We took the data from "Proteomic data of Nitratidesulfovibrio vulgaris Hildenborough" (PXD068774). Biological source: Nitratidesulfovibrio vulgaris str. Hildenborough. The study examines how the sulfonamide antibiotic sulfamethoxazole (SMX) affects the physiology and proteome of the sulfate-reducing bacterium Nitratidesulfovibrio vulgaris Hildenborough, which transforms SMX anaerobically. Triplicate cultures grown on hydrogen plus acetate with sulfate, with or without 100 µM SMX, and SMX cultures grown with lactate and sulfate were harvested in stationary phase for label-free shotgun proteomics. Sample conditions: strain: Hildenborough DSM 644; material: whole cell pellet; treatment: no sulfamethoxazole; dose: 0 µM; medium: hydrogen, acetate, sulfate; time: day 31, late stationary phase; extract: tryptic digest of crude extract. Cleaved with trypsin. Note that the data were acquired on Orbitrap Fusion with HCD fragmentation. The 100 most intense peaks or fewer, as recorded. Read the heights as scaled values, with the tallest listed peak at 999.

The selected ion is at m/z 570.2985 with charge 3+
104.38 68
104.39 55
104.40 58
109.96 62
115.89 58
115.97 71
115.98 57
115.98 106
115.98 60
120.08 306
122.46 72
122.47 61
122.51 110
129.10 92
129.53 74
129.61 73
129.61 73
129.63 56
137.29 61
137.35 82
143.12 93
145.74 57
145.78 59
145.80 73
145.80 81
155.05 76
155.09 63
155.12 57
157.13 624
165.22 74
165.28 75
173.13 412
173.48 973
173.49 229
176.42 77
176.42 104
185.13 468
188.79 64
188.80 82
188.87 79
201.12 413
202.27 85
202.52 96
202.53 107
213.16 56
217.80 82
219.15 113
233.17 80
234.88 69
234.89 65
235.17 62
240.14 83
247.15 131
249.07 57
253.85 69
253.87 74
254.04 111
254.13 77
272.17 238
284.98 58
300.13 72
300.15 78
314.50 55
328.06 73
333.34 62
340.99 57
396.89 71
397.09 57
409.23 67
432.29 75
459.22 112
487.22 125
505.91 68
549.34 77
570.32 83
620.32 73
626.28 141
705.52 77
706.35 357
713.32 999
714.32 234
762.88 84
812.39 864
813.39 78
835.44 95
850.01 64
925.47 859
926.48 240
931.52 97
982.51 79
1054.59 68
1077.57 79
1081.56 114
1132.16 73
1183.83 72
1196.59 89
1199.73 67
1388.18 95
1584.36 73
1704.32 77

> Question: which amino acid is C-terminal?
R = arginine.

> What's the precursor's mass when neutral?
Take the m/z, subtract 1.00728, multiply what remains by 3, and you get 1707.874 Da.

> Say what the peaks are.
272.17	y2
409.23	y3
626.28	y5
713.32	y6
812.39	y7
925.47	y8
1081.56	y10
1196.59	y11
706.35	y14(2+)
762.88	y15(2+)
185.13	b2
157.13	a2
714.32	y6 iso1
813.39	y7 iso1
926.48	y8 iso1

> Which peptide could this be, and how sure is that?
  ALISGADGVLVSGC[+57.0215]HPR: secure, 99%

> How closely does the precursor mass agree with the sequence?
The calculated m/z equals 570.2982; accordingly, the error equals +0.6 ppm.

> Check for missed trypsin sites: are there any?
The peptide contains none.

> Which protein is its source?
Hydrogenase, iron-sulfur cluster-binding subunit, putative (DVU_2401, Q729F0), residues 57 to 73.

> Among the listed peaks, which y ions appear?
y2, y3, y5, y6, y7, y8, y10, y11, y14 and y15.